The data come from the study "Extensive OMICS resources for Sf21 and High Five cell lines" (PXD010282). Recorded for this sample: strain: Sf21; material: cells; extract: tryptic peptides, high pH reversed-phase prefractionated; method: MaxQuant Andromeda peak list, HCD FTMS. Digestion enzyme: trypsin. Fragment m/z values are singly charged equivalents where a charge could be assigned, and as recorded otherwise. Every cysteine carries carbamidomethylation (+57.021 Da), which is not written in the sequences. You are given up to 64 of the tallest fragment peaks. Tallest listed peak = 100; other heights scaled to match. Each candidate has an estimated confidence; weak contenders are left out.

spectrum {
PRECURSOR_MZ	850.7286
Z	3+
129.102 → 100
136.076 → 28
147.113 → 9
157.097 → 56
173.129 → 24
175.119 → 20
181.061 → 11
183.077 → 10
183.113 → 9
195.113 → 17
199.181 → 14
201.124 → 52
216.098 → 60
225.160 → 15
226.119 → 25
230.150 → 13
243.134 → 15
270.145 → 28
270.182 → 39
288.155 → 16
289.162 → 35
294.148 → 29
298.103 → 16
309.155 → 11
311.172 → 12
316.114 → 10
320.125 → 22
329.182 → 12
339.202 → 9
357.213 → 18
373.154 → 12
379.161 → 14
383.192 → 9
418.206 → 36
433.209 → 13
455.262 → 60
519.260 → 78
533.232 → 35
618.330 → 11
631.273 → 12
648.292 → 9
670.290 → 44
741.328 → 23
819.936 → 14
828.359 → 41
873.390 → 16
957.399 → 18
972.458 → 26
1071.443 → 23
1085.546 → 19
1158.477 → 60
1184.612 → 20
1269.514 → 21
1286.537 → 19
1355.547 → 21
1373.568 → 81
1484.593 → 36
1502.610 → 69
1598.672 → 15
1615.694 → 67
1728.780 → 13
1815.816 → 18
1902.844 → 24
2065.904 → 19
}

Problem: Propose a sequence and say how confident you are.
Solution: {"GVLSQYSSIIESQSNESAHDENR": "99%"}

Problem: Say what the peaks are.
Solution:
175.119,y1
289.162,y2
418.206,y3
533.232,y4
670.290,y5
741.328,y6
828.359,y7
957.399,y8
1071.443,y9
1158.477,y10
1286.537,y11
1373.568,y12
1502.610,y13
1615.694,y14
1728.780,y15
1815.816,y16
1902.844,y17
2065.904,y18
157.097,b2
270.182,b3
357.213,b4
1269.514,y11-NH3
1355.547,y12-H2O
1484.593,y13-H2O
1598.672,y14-NH3
339.202,b4-H2O
129.102,a2
173.129,int. LS-CO
183.113,int. LS-H2O
201.124,int. LS
216.098,int. SQ
243.134,int. IE
270.145,int. SSI-H2O
288.155,int. SSI
311.172,int. LSQ-H2O
329.182,int. LSQ
379.161,int. SQY
136.076,immonium Y